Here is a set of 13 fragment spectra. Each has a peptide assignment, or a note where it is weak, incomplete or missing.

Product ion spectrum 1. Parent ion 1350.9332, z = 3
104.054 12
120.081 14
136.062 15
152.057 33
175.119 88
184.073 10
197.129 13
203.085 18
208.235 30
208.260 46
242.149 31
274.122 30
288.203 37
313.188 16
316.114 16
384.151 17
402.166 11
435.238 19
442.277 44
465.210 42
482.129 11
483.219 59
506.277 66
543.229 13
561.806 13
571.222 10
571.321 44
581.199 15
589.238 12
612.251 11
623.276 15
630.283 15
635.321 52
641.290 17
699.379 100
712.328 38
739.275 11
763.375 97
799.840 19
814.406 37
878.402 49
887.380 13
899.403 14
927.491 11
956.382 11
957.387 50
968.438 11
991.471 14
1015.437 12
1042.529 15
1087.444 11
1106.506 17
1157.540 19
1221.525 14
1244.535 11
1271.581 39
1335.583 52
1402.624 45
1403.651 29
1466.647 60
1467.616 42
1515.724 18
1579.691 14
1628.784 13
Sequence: unassigned

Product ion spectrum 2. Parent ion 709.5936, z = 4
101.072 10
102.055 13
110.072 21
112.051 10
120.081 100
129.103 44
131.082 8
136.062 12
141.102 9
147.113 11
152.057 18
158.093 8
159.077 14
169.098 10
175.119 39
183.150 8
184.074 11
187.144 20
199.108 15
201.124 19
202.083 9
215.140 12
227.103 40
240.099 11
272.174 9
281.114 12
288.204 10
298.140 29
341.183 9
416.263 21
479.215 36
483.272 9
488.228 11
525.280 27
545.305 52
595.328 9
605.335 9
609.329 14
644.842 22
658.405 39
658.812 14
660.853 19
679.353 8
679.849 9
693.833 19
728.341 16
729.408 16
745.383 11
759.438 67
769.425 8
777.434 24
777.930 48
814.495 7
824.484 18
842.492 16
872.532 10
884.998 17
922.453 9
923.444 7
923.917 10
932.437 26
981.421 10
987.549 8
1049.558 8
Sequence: unidentified

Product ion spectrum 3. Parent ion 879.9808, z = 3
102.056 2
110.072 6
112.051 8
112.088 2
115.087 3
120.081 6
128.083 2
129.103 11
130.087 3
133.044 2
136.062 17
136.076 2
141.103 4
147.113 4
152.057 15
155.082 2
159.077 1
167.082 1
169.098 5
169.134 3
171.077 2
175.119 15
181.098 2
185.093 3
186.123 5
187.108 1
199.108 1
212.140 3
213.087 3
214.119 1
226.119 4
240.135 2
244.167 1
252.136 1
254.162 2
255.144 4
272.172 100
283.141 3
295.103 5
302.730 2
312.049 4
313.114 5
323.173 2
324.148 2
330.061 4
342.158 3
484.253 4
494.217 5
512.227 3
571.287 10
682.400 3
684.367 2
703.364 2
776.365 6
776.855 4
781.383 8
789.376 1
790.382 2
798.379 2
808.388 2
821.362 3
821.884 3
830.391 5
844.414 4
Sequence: unknown

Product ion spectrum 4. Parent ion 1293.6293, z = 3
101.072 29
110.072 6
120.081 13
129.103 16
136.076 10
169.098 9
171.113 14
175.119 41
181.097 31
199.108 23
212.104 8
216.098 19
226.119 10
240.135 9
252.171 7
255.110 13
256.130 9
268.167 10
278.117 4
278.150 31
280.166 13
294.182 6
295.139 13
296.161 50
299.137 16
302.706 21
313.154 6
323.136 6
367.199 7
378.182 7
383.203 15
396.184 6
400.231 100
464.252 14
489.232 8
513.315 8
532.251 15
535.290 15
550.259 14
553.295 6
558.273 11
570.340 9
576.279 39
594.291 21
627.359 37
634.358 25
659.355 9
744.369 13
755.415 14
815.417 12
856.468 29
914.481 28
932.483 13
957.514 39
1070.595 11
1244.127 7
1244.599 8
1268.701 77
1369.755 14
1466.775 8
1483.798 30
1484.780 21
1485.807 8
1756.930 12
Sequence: unassigned

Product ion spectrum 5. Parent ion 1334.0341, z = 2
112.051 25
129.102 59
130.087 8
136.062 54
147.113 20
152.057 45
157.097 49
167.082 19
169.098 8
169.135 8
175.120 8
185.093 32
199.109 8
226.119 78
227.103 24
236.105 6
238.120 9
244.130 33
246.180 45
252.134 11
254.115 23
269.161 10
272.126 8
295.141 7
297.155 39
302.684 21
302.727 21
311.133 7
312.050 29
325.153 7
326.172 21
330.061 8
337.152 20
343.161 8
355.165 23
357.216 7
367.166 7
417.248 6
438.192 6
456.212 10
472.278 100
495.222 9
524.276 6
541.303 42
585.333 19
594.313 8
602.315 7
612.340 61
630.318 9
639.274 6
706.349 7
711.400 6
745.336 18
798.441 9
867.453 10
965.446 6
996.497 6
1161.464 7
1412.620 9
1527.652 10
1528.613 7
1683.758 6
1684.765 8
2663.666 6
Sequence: none found

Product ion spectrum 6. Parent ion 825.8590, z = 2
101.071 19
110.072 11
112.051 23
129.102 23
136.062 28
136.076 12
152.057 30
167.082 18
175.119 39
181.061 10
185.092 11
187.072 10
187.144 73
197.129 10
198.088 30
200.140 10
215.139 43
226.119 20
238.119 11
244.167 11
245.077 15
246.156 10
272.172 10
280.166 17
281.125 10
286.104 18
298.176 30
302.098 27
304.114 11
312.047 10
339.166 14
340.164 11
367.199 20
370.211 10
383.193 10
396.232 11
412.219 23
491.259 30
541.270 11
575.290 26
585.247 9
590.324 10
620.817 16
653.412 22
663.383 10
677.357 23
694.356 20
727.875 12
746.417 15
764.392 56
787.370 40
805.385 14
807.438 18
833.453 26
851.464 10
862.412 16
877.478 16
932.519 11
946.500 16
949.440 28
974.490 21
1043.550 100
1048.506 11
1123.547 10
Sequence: TLT(+79.97)NPS(+79.97)ISSVSTQR
Certainty: highly likely, 95%
Monoisotopic mass: 1649.7063 Da; Share of listed intensity explained: 38%
Assigned peaks:
1043.55,y10-H3PO4
187.14,a2
764.39,y7
215.14,b2
175.12,y1
491.26,y4
298.18,b3-H3PO4
412.22,b4-H3PO4
677.36,y6
101.07,imm. Q
946.50,y9-H3PO4
877.48,y8
197.13,b2-H2O
590.32,y5

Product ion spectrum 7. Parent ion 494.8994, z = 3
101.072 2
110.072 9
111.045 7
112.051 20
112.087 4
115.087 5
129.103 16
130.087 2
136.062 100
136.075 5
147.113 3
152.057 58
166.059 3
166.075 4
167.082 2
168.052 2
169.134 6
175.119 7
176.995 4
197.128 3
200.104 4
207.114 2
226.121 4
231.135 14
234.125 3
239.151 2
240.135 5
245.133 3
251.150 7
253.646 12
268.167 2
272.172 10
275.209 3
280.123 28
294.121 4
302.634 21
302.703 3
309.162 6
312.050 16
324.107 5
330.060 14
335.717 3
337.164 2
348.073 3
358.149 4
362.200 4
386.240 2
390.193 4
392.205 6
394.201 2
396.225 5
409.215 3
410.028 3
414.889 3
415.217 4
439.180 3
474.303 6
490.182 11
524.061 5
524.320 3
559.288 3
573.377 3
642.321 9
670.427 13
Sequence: unknown

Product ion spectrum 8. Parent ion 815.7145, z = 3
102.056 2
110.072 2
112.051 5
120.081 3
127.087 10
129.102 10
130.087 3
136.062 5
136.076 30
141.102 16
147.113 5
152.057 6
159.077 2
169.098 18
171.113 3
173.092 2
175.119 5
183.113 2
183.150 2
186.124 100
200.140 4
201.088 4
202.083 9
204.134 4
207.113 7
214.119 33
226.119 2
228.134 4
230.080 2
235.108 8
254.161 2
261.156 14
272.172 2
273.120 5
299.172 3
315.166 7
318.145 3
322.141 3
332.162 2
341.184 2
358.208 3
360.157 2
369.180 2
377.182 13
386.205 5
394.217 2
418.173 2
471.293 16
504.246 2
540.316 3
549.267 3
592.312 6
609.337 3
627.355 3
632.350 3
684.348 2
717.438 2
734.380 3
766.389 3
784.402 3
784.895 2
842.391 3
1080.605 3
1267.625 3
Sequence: none found

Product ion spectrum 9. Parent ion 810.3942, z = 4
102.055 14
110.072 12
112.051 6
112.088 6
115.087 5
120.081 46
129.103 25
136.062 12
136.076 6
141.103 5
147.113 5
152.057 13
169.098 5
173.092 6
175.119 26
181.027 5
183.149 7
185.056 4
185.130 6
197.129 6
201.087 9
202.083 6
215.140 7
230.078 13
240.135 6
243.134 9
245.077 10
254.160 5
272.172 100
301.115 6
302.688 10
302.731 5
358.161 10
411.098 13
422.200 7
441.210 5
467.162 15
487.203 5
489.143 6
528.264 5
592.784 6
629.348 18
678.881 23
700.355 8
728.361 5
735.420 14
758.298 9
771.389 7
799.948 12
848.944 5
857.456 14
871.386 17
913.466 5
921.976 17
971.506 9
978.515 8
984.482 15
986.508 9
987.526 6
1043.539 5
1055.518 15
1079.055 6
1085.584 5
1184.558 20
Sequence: NDAADRDILAELEDELVSKAPERPHT(+79.97)PR isolated at M+1
Certainty: more likely than not, 70%
Other possibilities: NDAADRDILAELEDELVS(+79.97)KAPERPHTPR isolated at M+1, less likely, 25%
The doubt is over which residue is modified.
Assigned peaks under the best match:
272.17,y2
175.12,y1
678.88,y12-H3PO4 2+
1184.56,b11
629.35,y11-H3PO4 2+
921.98,y16-H3PO4 2+
871.39,b8
1055.52,b10
984.48,b9
735.42,y13-H3PO4 2+
102.06,imm. E
857.46,y15-H3PO4 2+
230.08,b2
110.07,imm. H
799.95,y14-H3PO4 2+
358.16,int. LED
245.08,int. ED
243.13,int. EL
201.09,int. AE
971.51,y8-H3PO4
758.30,b7
978.52,y17-H3PO4 2+
422.20,y6 2+
215.14,int. EL-CO
112.09,imm. R-NH3
173.09,int. AE-CO
202.08,a2
592.78,b11 2+
185.13,int. LA
301.12,b3
528.26,b10 2+
254.16,y2-H2O
487.20,int. ELED
169.10,int. AP
728.36,y18 3+
848.94,y14 2+
141.10,int. AP-CO

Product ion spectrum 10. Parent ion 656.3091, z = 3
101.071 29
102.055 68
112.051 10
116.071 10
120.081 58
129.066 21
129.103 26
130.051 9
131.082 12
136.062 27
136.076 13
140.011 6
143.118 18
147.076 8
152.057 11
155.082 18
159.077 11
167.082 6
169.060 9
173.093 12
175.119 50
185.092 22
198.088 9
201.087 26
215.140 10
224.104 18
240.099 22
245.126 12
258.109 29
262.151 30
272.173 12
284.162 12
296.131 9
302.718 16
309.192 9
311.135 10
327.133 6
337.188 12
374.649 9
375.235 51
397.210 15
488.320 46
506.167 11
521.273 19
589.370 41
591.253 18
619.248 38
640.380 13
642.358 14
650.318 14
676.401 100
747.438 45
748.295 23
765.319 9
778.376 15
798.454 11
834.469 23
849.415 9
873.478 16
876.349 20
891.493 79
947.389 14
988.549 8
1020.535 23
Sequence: SPS(+79.97)PGIEQAEGSASTLLSR
Certainty: about even, 60%
Other possibilities: S(+79.97)PSPGIEQAEGSASTLLSR, about even, 40%
The doubt is over which residue is modified.
Assigned peaks under the best match:
676.40,y6
891.49,y9
102.06,imm. E
375.24,y3
175.12,y1
488.32,y4
747.44,y7
589.37,y5
619.25,b6
262.15,y2
101.07,imm. Q
258.11,int. EQ
201.09,int. AE
834.47,y8
748.30,b7
1020.54,y10
185.09,b2
240.10,int. EQ-H2O
876.35,b8
521.27,b6-H3PO4
591.25,a6
155.08,int. PG
873.48,y9-H2O
397.21,int. PGIE
778.38,b8-H3PO4
947.39,b9
245.13,y2-NH3
131.08,int. SA-CO
173.09,int. AE-CO
159.08,int. SA
506.17,b5
215.14,int. TL
849.42,b9-H3PO4
167.08,b2-H2O

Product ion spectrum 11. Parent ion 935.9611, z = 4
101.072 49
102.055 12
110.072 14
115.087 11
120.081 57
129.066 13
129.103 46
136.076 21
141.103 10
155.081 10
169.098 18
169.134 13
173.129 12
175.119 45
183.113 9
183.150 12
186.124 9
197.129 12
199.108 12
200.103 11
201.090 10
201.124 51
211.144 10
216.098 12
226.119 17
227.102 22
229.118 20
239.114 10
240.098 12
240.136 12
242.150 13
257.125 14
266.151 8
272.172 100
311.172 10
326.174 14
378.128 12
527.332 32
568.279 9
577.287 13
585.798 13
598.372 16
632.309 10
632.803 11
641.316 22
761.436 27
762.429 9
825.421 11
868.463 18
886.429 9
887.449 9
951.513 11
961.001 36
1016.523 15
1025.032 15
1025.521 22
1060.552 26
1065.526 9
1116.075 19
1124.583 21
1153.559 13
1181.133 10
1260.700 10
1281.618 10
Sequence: no peptide assigned

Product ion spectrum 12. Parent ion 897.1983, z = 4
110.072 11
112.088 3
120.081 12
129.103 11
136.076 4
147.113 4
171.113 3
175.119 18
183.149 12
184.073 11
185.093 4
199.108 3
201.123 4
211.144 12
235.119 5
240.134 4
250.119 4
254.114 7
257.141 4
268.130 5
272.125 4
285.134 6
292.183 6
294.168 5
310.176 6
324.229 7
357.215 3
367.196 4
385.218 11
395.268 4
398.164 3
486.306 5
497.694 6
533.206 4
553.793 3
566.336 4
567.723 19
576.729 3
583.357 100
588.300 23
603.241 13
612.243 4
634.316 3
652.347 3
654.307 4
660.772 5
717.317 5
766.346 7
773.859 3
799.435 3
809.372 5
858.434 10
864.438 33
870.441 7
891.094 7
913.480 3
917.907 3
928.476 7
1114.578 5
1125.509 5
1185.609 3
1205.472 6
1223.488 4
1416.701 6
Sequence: unknown

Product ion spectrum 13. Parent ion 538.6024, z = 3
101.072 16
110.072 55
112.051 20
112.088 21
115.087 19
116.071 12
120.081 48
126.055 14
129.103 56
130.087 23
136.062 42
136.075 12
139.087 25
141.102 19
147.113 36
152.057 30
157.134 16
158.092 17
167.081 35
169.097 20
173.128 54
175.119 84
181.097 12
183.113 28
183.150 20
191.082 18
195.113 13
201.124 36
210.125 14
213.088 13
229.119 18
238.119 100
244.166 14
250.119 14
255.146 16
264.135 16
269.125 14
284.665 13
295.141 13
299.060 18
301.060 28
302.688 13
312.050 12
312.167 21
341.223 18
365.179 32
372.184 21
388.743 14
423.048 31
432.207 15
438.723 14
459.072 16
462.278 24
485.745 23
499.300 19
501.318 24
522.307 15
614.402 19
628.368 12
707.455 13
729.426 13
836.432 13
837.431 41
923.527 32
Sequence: LDPPST(+79.97)PPDITRPK
Certainty: about even, 50%
Other possibilities: LDPPS(+79.97)TPPDITRPK, about even, 45%
The doubt is over which residue is modified.
Assigned peaks under the best match:
129.10,y1-H2O
201.12,a2
147.11,y1
923.53,y8
462.28,y8 2+
501.32,y4
130.09,y1-NH3
112.09,imm. R-NH3
614.40,y5
229.12,b2
244.17,y2
729.43,y6

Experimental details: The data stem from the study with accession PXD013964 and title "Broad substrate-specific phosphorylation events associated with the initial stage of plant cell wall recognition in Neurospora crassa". Origin (species): Neurospora crassa. MS/MS acquired on Q Exactive.